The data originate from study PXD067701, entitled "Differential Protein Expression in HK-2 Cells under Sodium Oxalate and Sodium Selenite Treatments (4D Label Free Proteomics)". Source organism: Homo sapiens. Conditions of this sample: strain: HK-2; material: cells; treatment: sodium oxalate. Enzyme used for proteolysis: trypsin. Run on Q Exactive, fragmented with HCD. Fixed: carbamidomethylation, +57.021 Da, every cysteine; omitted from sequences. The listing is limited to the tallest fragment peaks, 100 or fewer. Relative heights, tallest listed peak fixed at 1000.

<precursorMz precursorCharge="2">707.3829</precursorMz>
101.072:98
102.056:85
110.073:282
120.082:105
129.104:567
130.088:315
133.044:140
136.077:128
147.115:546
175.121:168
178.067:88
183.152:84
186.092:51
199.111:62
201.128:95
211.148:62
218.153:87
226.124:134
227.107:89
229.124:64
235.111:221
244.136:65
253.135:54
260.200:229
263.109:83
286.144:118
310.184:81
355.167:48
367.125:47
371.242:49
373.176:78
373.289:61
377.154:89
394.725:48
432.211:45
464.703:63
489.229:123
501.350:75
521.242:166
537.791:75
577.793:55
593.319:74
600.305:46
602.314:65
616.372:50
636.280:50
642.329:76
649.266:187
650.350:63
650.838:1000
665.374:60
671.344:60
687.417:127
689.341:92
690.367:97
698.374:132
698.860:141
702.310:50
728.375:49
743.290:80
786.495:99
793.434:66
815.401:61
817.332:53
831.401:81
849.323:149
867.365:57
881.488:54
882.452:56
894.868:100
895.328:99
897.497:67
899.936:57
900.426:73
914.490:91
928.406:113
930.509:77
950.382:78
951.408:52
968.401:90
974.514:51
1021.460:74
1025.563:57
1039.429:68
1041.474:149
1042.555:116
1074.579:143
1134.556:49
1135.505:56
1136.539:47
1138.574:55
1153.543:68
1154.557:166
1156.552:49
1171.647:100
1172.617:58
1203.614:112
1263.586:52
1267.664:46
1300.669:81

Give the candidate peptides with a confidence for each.
IPEGSHQYELLK
Estimated confidence: secure, 99%

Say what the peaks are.
101.072: immonium Q; 102.056: immonium E; 110.073: immonium H; 129.104: y(1)-H2O; 130.088: y(1)-NH3; 136.077: immonium Y; 147.115: y(1); 183.152: a(2); 211.148: b(2); 260.200: y(2); 373.289: y(3); 521.242: b(9) 2+; 537.791: y(9) 2+; 577.793: b(10) 2+; 602.314: y(10) 2+; 636.280: PEGSHQ internal; 642.329: y(11)-NH3 2+; 650.838: y(11) 2+; 698.374: parent-H2O 2+; 698.860: parent-NH3 2+; 930.509: y(7); 1041.474: b(9); 1074.579: y(9); 1136.539: b(10)-H2O; 1154.557: b(10); 1203.614: y(10); 1267.664: b(11); 1300.669: y(11)

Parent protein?
MOB kinase activator 1A (MOB1A, Q9H8S9), residues 19 to 30; number of other genes with the same peptide: 1.